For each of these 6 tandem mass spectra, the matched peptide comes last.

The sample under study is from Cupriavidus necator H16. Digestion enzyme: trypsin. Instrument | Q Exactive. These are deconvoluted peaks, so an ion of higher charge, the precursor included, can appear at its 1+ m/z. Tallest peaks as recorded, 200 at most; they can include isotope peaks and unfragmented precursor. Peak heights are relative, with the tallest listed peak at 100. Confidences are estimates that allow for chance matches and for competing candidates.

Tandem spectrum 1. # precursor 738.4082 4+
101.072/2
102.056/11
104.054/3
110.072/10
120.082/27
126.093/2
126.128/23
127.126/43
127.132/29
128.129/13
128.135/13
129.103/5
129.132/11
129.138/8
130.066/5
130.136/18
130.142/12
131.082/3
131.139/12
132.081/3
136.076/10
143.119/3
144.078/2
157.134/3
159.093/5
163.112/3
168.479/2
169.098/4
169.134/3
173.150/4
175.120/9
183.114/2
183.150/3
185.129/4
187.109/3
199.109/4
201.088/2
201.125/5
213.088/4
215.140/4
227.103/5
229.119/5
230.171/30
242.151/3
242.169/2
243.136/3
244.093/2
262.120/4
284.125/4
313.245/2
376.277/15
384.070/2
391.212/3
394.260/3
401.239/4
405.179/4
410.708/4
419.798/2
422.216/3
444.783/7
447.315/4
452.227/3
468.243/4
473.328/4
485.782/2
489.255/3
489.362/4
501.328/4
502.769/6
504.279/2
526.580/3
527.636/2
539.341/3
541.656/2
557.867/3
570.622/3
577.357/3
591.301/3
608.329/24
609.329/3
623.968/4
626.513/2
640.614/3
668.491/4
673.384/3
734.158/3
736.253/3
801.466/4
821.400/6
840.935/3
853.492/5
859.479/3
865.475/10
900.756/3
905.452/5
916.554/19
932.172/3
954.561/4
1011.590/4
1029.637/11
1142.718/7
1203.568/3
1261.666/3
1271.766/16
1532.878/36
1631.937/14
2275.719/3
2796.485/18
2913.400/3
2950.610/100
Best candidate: (tmt)-AK(tmt)EELIEFGGVVSEALPDNRYR
Confidence in the match: confident
Competing matches: none
Mods: a TMT 6/10/11-plex tag on the N-terminus and a TMT 6/10/11-plex tag on K2
Backbone bonds with an ion: 11 of 21
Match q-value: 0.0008
Protein's organism: Cupriavidus necator
Order taken from the database: A1-E3, F8-G10, V12-E14, A15-L16, P17-D18, N19-Y21
Peak identities:
- precursor, 2950.610
- reporter, 127.126
- b10, 1532.878
- tag ion, 230.171
- reporter, 127.132
- imm. F, 120.082
- y4, 608.329
- reporter, 126.128
- b4, 916.554
- reporter, 130.136
- b7, 1271.766
- b11, 1631.937
- reporter, 128.135
- reporter, 128.129
- reporter, 130.142
- reporter, 131.139
- b5, 1029.637
- reporter, 129.132
- imm. E, 102.056
- imm. Y, 136.076
- y1, 175.120
- reporter, 129.138
- b6, 1142.718
- y8²⁺, 502.769
- int FGG, 262.120
- y6²⁺, 410.708
- precursor-NH3⁴⁺, 734.158
- y4-NH3, 591.301
- y4 isotope, 609.329
- b3²⁺, 394.260

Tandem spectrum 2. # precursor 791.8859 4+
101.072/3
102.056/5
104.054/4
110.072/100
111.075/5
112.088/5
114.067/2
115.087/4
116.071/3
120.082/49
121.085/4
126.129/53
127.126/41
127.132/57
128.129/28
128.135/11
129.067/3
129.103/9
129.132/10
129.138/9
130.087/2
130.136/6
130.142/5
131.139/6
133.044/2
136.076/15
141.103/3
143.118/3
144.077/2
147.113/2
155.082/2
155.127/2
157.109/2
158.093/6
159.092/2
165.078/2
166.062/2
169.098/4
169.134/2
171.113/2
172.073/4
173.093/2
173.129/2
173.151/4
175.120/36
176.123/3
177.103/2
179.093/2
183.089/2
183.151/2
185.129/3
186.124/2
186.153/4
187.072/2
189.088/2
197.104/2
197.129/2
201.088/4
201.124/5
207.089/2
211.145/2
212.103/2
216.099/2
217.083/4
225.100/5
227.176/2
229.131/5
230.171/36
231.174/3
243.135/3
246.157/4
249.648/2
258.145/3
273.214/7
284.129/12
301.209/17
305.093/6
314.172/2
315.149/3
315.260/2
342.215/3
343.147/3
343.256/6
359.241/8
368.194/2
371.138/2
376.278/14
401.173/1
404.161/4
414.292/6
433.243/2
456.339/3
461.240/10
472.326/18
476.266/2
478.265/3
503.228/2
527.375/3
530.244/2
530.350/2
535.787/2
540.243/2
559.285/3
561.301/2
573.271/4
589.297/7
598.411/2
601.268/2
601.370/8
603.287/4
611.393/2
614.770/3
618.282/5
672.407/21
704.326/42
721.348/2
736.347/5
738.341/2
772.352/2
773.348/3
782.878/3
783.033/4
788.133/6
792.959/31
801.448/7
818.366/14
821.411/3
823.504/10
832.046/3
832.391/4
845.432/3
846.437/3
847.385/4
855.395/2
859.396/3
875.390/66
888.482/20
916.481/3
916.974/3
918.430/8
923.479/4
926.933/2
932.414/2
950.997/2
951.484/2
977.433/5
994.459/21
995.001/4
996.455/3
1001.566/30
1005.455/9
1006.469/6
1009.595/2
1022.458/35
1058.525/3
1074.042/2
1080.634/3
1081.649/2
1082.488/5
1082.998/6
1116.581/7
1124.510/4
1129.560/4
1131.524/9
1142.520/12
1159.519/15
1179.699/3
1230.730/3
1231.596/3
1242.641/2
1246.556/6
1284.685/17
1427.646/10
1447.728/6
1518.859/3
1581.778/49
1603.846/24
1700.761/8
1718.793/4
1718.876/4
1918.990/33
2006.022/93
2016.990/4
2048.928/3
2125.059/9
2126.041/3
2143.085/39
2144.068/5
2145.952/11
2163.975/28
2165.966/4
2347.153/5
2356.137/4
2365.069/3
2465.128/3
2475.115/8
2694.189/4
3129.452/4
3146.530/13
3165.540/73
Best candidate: (tmt)-AC(cam)QDNGFHSSLDRYPADLSEAELLAR
Confidence in the match: confident
Competing matches: none
Mods: a TMT 6/10/11-plex tag on the N-terminus and carbamidomethylation on C2
Backbone bonds with an ion: 23 of 25
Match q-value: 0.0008
Protein's organism: Cupriavidus necator
Order taken from the database: P15-D17
Peak identities:
- imm. H, 110.072
- y18, 2006.022
- b6, 875.390
- reporter, 127.132
- reporter, 126.129
- imm. F, 120.082
- b4, 704.326
- reporter, 127.126
- y19, 2143.085
- tag ion, 230.171
- y1, 175.120
- b7, 1022.458
- y17, 1918.990
- y9, 1001.566
- reporter, 128.129
- b17, 2163.975
- y14, 1603.846
- a7, 994.459
- y6, 672.407
- y8, 888.482
- y4, 472.326
- y12, 1284.685
- b1, 301.209
- b8, 1159.519
- imm. Y, 136.076
- b5, 818.366
- reporter, 128.135
- b17-H2O, 2145.952
- b2, 461.240
- reporter, 129.132
- a8, 1131.524
- reporter, 129.138
- y19-H2O, 2125.059
- y5, 601.370
- b20-H2O, 2475.115
- y3, 359.241
- b13-NH3, 1700.761
- b3, 589.297
- a1, 273.214
- y7, 801.448
- reporter, 130.136
- b9, 1246.556
- reporter, 131.139
- b17²⁺ isotope, 1082.998
- y1-NH3, 158.093
- int HS, 225.100
- imm. E, 102.056
- y2-NH3, 229.131
- imm. H isotope, 111.075
- imm. R-NH3, 112.088
- reporter, 130.142
- int SL, 201.124
- b17²⁺, 1082.488
- y18-NH3²⁺, 995.001
- y2, 246.157
- y15, 1718.876
- int SE, 217.083
- int EA, 201.088
- int PA, 169.098
- int NG, 172.073
- b13³⁺, 573.271
- imm. F isotope, 121.085
- int LA, 185.129
- tag ion isotope, 231.174
- imm. Q, 101.072
- int EL, 243.135
- y3-NH3, 342.215
- y1 isotope, 176.123
- int PA-CO, 141.103
- y16²⁺, 916.481
- b9-H2O²⁺, 614.770
- b13²⁺, 859.396
- a3, 561.301
- b12-H2O²⁺, 772.352
- int HS-CO, 197.104
- int HS-H2O, 207.089
- int SE-CO, 189.088
- y17-NH3²⁺, 951.484
- a2, 433.243
- imm. C(cam), 133.044
- int AEL, 314.172
- y1-H2O, 157.109
- b21³⁺, 855.395
- int SL-CO, 173.129
- b14-NH3²⁺, 932.414
- int LL, 227.176
- int NG-CO, 144.077
- y17-H2O²⁺, 950.997
- int EA-CO, 173.093
- int AD, 187.072

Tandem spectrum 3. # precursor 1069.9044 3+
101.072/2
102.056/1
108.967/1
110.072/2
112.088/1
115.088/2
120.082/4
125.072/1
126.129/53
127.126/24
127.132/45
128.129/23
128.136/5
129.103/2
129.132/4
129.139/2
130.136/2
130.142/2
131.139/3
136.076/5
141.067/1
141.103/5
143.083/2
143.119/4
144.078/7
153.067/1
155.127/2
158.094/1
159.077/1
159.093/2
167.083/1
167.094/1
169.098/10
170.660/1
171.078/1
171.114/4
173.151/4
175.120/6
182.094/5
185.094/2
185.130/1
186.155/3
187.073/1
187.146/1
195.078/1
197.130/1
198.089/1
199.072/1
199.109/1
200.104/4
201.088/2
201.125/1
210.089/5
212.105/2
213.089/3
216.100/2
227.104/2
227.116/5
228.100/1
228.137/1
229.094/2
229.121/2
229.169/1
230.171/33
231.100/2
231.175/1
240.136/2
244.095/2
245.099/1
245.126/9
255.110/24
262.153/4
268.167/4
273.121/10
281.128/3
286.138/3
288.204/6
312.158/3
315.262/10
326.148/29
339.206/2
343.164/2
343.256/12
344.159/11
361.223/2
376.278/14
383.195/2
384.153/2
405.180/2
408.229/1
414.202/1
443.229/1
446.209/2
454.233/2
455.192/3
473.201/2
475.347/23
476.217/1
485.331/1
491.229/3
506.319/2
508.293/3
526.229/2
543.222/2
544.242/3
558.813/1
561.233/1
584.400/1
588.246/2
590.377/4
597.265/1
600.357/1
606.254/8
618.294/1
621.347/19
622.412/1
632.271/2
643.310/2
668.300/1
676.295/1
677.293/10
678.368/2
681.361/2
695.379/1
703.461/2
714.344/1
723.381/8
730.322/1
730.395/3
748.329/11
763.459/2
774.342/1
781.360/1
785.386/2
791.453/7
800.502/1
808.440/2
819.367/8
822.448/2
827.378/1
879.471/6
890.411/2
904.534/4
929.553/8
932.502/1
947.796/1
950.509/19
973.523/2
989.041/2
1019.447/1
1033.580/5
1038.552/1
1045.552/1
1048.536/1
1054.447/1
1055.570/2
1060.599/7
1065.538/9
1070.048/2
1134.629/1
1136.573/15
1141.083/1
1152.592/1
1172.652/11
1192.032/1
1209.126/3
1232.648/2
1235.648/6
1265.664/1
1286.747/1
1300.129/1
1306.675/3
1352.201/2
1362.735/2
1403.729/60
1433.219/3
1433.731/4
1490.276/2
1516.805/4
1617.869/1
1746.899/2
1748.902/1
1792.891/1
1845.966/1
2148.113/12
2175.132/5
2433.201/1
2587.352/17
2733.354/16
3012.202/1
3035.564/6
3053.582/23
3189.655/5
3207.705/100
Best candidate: (tmt)-IYDGLLETEVTEVQRGDMPEIDVK(tmt)
Confidence in the match: confident
Competing matches: none
Mods: a TMT 6/10/11-plex tag on the N-terminus and a TMT 6/10/11-plex tag on K24
Backbone bonds with an ion: 18 of 23
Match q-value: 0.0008
Protein's organism: Cupriavidus necator
Order taken from the database: E9-V10, T11-E12, Q14-R15, G16-D17, P19-E20
Peak identities:
- precursor, 3207.705
- reporter, 126.129
- reporter, 127.132
- tag ion, 230.171
- reporter, 127.126
- reporter, 128.129
- y2, 475.347
- b3, 621.347
- y21, 2587.352
- b22, 2733.354
- y1, 376.278
- b17, 2148.113
- b1, 343.256
- a1, 315.262
- y6, 929.553
- y7, 1060.599
- b5, 791.453
- imm. Y, 136.076
- y17, 2175.132
- b7, 1033.580
- reporter, 128.136
- reporter, 129.132
- b6, 904.534
- y23²⁺ isotope, 1433.731
- y11, 1516.805
- y3, 590.377
- y23²⁺, 1433.219
- reporter, 131.139
- y19²⁺, 1209.126
- int DGL, 286.138
- reporter, 129.139
- y4, 703.461
- imm. Q, 101.072
- reporter, 130.136
- b4, 678.368
- reporter, 130.142
- a5, 763.459
- b2, 506.319
- y9, 1232.648
- y12²⁺, 808.440
- b10, 1362.735
- tag ion isotope, 231.175
- b8, 1134.629
- y14, 1845.966
- y20²⁺, 1265.664
- imm. E, 102.056
- imm. R-NH3, 112.088
- y18²⁺, 1152.592

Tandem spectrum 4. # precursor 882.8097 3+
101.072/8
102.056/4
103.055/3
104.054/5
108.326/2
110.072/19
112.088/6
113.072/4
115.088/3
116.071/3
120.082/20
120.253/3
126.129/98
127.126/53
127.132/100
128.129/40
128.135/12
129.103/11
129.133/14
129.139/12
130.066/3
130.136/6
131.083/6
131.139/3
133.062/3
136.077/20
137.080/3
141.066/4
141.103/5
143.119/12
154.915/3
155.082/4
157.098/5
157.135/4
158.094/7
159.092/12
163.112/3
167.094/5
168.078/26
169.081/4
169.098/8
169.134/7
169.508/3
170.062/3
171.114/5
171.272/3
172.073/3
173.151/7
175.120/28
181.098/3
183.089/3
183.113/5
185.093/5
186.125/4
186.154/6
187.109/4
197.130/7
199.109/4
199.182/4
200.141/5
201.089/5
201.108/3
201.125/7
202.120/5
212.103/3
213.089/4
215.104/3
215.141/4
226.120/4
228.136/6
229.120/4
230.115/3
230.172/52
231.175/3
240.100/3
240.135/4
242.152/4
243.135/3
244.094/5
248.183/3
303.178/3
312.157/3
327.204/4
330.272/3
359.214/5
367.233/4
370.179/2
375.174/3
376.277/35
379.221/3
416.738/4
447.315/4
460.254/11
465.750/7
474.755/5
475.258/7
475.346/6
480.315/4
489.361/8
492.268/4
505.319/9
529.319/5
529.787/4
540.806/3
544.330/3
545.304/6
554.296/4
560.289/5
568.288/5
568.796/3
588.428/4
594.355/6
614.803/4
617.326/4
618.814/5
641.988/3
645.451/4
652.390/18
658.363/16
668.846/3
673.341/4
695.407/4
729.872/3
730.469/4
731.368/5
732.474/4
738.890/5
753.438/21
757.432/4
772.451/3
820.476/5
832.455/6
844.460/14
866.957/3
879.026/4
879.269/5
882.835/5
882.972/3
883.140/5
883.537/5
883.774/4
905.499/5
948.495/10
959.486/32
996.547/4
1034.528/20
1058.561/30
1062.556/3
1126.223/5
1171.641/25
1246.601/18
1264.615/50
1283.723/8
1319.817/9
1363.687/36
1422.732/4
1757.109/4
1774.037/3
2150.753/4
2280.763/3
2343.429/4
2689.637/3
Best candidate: (tmt)-HINTHSDTEVLLNVLADELQR
Confidence in the match: confident
Competing matches: none
Mods: a TMT 6/10/11-plex tag on the N-terminus
Backbone bonds with an ion: 16 of 20
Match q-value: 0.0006
Protein's organism: Cupriavidus necator
Order taken from the database: L12-V14, A16-D17, E18-L19
Peak identities:
- reporter, 127.132
- reporter, 126.129
- reporter, 127.126
- tag ion, 230.172
- b9, 1264.615
- reporter, 128.129
- b10, 1363.687
- y1, 175.120
- b7, 1034.528
- imm. H, 110.072
- b9-H2O, 1246.601
- reporter, 129.133
- y7, 844.460
- reporter, 128.135
- reporter, 129.139
- b6²⁺, 460.254
- imm. Q, 101.072
- y11, 1283.723
- y1-NH3, 158.094
- b5, 832.455
- imm. R-NH3, 112.088
- b3, 594.355
- reporter, 130.136
- y4, 545.304
- y6, 731.368
- b11²⁺, 738.890
- b8²⁺, 568.288
- b1, 367.233
- imm. E, 102.056
- b5²⁺, 416.738
- b2, 480.315
- b10-H2O²⁺, 673.341
- int LNV, 327.204
- b4, 695.407
- y2, 303.178
- tag ion isotope, 231.175
- reporter, 131.139
- b11-H2O²⁺, 729.872

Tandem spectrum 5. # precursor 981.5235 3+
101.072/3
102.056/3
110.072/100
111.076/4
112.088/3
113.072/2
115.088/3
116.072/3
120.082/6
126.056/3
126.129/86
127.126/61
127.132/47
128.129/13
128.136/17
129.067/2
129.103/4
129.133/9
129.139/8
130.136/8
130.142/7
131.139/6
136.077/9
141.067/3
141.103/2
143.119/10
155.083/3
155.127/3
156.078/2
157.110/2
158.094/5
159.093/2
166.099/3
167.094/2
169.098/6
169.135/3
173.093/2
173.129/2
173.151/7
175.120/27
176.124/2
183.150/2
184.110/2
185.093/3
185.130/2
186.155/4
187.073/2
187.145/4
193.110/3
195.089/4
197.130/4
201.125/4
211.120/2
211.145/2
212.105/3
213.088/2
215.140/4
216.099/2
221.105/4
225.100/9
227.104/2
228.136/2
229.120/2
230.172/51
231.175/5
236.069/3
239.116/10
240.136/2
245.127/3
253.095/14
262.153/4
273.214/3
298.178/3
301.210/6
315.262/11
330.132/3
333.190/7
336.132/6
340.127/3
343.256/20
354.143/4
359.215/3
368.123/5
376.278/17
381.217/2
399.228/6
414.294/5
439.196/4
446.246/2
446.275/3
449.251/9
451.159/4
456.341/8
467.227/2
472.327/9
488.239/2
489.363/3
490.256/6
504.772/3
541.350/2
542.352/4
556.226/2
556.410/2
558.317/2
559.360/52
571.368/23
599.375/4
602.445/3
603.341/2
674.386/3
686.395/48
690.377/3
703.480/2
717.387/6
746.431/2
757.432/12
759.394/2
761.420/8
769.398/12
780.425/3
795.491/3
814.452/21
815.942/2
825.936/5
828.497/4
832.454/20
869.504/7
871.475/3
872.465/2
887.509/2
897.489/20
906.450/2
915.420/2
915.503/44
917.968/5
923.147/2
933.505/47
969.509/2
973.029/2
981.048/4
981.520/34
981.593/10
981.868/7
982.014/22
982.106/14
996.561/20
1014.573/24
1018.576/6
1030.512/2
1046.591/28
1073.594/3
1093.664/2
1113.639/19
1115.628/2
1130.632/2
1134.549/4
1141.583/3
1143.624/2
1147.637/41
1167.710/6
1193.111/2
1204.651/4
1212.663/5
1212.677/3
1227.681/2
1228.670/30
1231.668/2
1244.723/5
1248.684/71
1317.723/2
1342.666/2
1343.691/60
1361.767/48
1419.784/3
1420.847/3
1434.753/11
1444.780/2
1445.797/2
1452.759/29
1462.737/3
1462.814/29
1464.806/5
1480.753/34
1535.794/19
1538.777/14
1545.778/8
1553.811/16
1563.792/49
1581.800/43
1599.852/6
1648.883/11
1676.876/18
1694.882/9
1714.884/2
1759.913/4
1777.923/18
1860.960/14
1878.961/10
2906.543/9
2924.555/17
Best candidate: (tmt)-LLDDAGTVVDDHTLTTITASDLLASR
Confidence in the match: confident
Competing matches: none
Mods: a TMT 6/10/11-plex tag on the N-terminus
Backbone bonds with an ion: 25 of 25
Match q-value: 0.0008
Protein's organism: Cupriavidus necator
Order taken from the database: none
Peak identities:
- imm. H, 110.072
- reporter, 126.129
- y12, 1248.684
- reporter, 127.126
- b11, 1343.691
- y5, 559.360
- tag ion, 230.172
- b13-H2O, 1563.792
- b4, 686.395
- y13, 1361.767
- y9, 933.505
- reporter, 127.132
- b7, 915.503
- b13, 1581.800
- y11, 1147.637
- b12, 1480.753
- precursor³⁺, 981.520
- b10, 1228.670
- y14, 1462.814
- a12, 1452.759
- y10, 1046.591
- y1, 175.120
- b8, 1014.573
- b3, 571.368
- b6, 814.452
- b1, 343.256
- y8, 832.454
- b7-H2O, 897.489
- b8-H2O, 996.561
- b9, 1113.639
- b15-H2O, 1777.923
- b14-H2O, 1676.876
- reporter, 128.136
- a13, 1553.811
- int DH, 253.095
- reporter, 128.129
- b5, 757.432
- a1, 315.262
- int HT, 239.116
- b16-H2O, 1878.961
- int DH-CO, 225.100
- reporter, 129.133
- b14, 1694.882
- reporter, 129.139
- y7, 761.420
- b2, 456.341
- reporter, 130.136
- y3, 333.190
- reporter, 130.142
- int DHT-H2O, 336.132
- reporter, 131.139
- y1-NH3, 158.094
- int DDH, 368.123
- tag ion isotope, 231.175
- y2, 262.153
- imm. H isotope, 111.076
- int TL-H2O, 197.130
- int TL, 215.140
- int TL-CO, 187.145
- int HT-H2O, 221.105
- int DHT, 354.143
- int TV, 201.125
- y2-NH3, 245.127
- y4, 446.275
- int AG-CO, 101.072
- b12-H2O, 1462.737
- imm. R-NH3, 112.088
- int VDD, 330.132
- int TA-H2O, 155.083
- y6, 674.386
- a7, 887.509
- y14-NH3, 1445.797
- int DHTL, 467.227
- y1 isotope, 176.124
- int HT-CO, 211.120
- int LA, 185.130
- int TA, 173.093
- int LD, 229.120
- y7²⁺, 381.217
- y12-NH3, 1231.668
- y5-H2O, 541.350
- y1-H2O, 157.110
- int AG, 129.067
- int DA, 187.073
- int TV-CO, 173.129

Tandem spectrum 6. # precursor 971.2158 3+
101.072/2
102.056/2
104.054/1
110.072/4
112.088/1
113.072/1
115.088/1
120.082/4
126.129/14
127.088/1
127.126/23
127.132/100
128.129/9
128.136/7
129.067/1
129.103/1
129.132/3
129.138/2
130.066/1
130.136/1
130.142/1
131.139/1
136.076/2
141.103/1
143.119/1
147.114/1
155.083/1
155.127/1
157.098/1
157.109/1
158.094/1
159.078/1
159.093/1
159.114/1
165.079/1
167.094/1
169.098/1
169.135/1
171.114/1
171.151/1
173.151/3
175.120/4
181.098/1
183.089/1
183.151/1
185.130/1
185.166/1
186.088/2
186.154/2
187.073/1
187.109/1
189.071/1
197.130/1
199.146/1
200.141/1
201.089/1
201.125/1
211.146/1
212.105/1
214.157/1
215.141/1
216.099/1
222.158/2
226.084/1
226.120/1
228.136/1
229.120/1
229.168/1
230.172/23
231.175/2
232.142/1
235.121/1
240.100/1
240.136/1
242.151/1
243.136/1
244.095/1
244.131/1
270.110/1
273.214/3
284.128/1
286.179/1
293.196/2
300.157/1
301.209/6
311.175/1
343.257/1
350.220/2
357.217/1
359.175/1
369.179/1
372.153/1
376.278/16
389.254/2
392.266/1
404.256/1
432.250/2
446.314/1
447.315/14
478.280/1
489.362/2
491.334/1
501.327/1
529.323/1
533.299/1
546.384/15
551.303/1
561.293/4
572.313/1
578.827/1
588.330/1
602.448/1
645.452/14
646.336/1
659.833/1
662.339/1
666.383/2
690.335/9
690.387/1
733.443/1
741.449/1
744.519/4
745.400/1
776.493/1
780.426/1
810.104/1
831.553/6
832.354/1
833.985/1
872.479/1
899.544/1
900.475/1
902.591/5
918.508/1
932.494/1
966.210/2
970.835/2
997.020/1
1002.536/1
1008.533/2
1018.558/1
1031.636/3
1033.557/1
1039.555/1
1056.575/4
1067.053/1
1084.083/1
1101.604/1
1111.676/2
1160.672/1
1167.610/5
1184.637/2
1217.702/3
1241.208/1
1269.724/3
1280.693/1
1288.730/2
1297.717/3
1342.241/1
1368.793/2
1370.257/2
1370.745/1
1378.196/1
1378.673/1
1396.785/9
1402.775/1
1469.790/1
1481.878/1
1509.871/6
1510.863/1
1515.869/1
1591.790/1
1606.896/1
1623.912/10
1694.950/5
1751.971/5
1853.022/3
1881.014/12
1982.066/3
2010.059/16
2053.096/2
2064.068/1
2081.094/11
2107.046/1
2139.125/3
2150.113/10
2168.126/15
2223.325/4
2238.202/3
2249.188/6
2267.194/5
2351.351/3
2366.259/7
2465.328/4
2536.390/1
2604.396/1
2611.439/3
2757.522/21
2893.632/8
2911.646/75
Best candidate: (tmt)-AMEEPLRQIVLNAGEEASVVVAK(tmt)
Confidence in the match: confident
Competing matches: none
Mods: a TMT 6/10/11-plex tag on the N-terminus and a TMT 6/10/11-plex tag on K23
Backbone bonds with an ion: 21 of 22
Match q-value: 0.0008
Protein's organism: Cupriavidus necator
Order taken from the database: P5-L6
Peak identities:
- reporter, 127.132
- precursor, 2911.646
- reporter, 127.126
- tag ion, 230.172
- y1, 376.278
- b16, 2010.059
- b18, 2168.126
- y3, 546.384
- y4, 645.452
- reporter, 126.129
- y2, 447.315
- b15, 1881.014
- b17, 2081.094
- b18-H2O, 2150.113
- b12, 1623.912
- b10, 1396.785
- reporter, 128.129
- b4, 690.335
- b20, 2366.259
- reporter, 128.136
- b11, 1509.871
- b19-H2O, 2249.188
- y6, 831.553
- b1, 301.209
- b13, 1694.950
- b19, 2267.194
- y7, 902.591
- b8-NH3, 1167.610
- b14, 1751.971
- b7, 1056.575
- b3, 561.293
- y5, 744.519
- b21, 2465.328
- reporter, 129.132
- b9, 1297.717
- y20, 2351.351
- a15, 1853.022
- y8, 1031.636
- a16, 1982.066
- a1, 273.214
- a9, 1269.724
- y10, 1217.702
- y22, 2611.439
- reporter, 129.138
- a10, 1368.793
- b2, 432.250
- imm. E, 102.056
- y11, 1288.730
- int NA, 186.088
- b8, 1184.637
- tag ion isotope, 231.175
- a17, 2053.096
- imm. Q, 101.072
- reporter, 130.136
- imm. R-NH3, 112.088
- a4, 662.339
- b17-NH3, 2064.068
- int VA-CO, 143.119
- int SV, 187.109
- int GE, 187.073
- b22, 2536.390
- b6, 900.475
- int LN, 228.136
- reporter, 130.142
- y12, 1402.775
- b12-NH3, 1606.896
- int SV-CO, 159.114
- int PL-CO, 183.151
- reporter, 131.139
- int VV-CO, 171.151
- a3, 533.299
- b9-NH3, 1280.693
- int SV-H2O, 169.098
- imm. M, 104.054
- a2, 404.256
- int NA-CO, 158.094
- int VA, 171.114
- int AG, 129.067
- int EA, 201.089
- int SVV, 286.179
- b7-NH3, 1039.555
- int QI-CO, 214.157
- int VV, 199.146
- int LN-CO, 200.141
- int AS, 159.078
- y9, 1160.672
- int PL, 211.146
- int QI, 242.151
- b15-NH3²⁺, 932.494
- y13, 1515.869
- a11, 1481.878
- a6, 872.479
- b11 isotope, 1510.863
- b16-NH3²⁺, 997.020
- b10-NH3²⁺, 690.387
- int NAGE, 372.153
- int ASVV, 357.217